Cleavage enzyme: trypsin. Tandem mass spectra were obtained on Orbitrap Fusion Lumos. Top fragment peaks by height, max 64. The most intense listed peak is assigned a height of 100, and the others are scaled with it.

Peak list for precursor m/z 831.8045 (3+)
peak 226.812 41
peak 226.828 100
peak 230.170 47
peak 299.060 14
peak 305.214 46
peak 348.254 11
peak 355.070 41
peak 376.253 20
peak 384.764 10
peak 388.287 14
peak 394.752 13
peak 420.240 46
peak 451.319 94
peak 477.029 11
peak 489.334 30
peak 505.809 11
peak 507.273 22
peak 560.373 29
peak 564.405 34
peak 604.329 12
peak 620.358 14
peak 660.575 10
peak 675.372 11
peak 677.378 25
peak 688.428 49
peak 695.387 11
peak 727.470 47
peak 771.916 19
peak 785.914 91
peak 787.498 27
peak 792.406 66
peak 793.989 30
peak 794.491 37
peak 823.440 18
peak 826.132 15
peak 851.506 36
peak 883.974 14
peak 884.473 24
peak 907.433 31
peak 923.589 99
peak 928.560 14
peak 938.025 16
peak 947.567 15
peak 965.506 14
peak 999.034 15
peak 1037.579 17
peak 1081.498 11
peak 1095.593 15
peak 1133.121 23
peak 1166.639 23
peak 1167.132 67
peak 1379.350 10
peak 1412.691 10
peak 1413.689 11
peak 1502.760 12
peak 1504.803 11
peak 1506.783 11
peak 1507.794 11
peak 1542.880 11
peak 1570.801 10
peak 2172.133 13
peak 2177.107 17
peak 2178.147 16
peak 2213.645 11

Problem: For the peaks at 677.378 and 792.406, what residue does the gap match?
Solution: Observed difference: 115.028. Matching residue: asparagine (N) with deamidation. Residue mass: 115.027.

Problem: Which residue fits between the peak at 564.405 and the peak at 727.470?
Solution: The match is tyrosine (Y): gap 163.065, residue mass 163.063.

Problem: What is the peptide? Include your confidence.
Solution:
1. [TMTpro]-DSLGN[Deamidated]DSSGK[TMTpro]PVYLK[TMTpro]	99%

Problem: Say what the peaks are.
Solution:
m/z 305.214: whole tag
m/z 420.240: b1
m/z 451.319: y1
m/z 507.273: b2
m/z 564.405: y2
m/z 620.358: b3
m/z 677.378: b4
m/z 727.470: y3
m/z 785.914: b10^2
m/z 792.406: b5
m/z 793.989: y9^2
m/z 794.491: y9^2 iso1
m/z 826.132: precursor-NH3^3
m/z 851.506: y10^2
m/z 883.974: b12^2
m/z 884.473: b12^2 iso1
m/z 907.433: b6
m/z 923.589: y5
m/z 965.506: b13^2
m/z 1037.579: y14^2
m/z 1081.498: b8